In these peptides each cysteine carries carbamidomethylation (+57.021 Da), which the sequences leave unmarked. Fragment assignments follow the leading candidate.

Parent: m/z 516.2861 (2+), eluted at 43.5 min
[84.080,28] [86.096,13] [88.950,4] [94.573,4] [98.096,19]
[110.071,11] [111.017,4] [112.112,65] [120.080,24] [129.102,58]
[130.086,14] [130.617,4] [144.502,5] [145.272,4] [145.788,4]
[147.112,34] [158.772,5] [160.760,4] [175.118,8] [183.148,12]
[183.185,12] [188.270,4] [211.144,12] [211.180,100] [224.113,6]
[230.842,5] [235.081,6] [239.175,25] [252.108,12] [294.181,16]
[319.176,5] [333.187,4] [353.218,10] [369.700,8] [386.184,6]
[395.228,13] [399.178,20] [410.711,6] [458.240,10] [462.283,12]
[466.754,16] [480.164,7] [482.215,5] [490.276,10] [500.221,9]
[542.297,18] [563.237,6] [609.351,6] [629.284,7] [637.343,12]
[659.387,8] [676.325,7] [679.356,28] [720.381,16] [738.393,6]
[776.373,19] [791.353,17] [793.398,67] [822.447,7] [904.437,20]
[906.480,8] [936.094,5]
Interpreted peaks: 84.080 imm(K-NH3), 86.096 imm(L/I), 98.096 a1, 110.071 imm(H), 120.080 imm(F), 129.102 y1-H2O, 130.086 y1-NH3, 147.112 y1, 211.180 a2, 224.113 internal NH-CO, 239.175 b2, 252.108 internal NH, 294.181 y2, 319.176 b5²⁺, 353.218 b3, 369.700 b6²⁺, 386.184 internal HFT, 395.228 y3, 399.178 internal NHF, 462.283 a4, 490.276 b4, 500.221 internal NHFT, 542.297 y4, 609.351 a5, 637.343 b5, 679.356 y5, 720.381 b6-H2O, 738.393 b6, 776.373 y6-NH3, 793.398 y6, 906.480 y7
Match: [+26.0157]-VLNHFTFK (85%); alternatively another sequence or form (15%)
Modifications: an acetaldehyde adduct on the N-terminus
Calculated monoisotopic mass: 1030.5600 Da
Error: -2.3 ppm
Matched intensity: 69%
Observed mass: 1030.558 Da

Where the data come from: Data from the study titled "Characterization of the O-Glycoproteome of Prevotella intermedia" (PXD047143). Taxonomy: Prevotella intermedia ATCC 25611 = DSM 20706. The sample: strain: ATCC 25611. Digestion protease: trypsin. For these measurements the instrument was Orbitrap Fusion Lumos.